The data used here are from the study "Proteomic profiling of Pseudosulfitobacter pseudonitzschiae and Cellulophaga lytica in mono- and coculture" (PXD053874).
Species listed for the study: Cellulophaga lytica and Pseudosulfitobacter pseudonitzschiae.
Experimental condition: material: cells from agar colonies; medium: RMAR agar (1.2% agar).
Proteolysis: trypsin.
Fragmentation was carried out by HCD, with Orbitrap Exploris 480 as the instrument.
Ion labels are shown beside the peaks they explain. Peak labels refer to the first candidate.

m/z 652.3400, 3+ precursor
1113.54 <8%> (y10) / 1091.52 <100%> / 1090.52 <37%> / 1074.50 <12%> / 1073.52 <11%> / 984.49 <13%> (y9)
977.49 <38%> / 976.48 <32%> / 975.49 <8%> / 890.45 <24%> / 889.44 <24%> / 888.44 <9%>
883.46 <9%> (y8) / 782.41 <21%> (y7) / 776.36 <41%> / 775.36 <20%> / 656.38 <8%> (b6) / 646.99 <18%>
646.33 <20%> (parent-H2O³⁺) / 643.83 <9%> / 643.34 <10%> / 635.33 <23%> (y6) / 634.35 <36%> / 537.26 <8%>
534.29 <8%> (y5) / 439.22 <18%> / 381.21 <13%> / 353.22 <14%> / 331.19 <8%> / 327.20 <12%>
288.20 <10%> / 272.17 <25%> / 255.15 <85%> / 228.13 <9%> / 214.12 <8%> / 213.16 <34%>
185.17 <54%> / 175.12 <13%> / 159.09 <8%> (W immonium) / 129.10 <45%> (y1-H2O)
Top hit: KLDNGKWETTFTVNSSK [probable]
Modifications: none
Molecular formula: C86H135N23O29
Theoretical neutral mass: 1953.9796 Da
Bond coverage: 7 of 16
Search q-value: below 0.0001
Taxon: Cellulophaga lytica
Measured neutral mass: 1953.998 Da